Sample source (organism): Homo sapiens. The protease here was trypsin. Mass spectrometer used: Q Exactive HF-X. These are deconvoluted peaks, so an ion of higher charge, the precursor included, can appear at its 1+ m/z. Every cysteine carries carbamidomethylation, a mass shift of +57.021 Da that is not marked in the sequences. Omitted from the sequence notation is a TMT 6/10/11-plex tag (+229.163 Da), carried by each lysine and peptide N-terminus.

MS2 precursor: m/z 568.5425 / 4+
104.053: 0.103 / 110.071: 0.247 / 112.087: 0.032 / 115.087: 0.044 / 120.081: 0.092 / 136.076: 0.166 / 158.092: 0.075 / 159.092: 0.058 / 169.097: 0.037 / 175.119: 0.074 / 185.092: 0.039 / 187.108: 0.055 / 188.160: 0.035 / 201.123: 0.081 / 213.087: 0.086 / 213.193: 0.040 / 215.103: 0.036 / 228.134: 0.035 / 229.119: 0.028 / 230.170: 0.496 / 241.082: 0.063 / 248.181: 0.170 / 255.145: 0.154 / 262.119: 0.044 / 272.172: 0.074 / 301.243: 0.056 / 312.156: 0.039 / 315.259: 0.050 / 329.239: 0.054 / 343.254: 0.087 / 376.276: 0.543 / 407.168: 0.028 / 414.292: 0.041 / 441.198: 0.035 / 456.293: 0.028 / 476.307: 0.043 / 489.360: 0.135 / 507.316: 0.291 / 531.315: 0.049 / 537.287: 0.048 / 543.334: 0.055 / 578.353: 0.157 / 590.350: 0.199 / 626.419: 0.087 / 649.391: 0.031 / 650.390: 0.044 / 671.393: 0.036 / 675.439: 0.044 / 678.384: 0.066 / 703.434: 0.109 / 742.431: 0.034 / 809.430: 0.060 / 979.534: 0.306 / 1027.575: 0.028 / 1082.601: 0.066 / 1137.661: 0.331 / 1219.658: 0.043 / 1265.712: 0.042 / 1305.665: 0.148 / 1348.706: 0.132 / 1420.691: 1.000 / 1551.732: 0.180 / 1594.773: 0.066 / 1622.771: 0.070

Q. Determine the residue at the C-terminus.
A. K, lysine.

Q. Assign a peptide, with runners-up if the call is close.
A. LAEQAERYDDMAAAMK, firm, 99%

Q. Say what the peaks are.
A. 104.053 [immonium M] | 112.087 [immonium R-NH3] | 136.076 [immonium Y] | 230.170 [whole tag] | 315.259 [a1] | 343.254 [b1] | 376.276 [y1] | 414.292 [b2] | 507.316 [y2] | 543.334 [b3] | 578.353 [y3] | 649.391 [y4] | 671.393 [b4] | 742.431 [b5] | 1027.575 [b7] | 1305.665 [b9] | 1420.691 [b10] | 1551.732 [b11] | 1594.773 [a12] | 1622.771 [b12]

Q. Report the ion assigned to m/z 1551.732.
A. m/z 1551.732 is identified as b11, representing the first 11 residues (LAEQAERYDDM), charge 1+.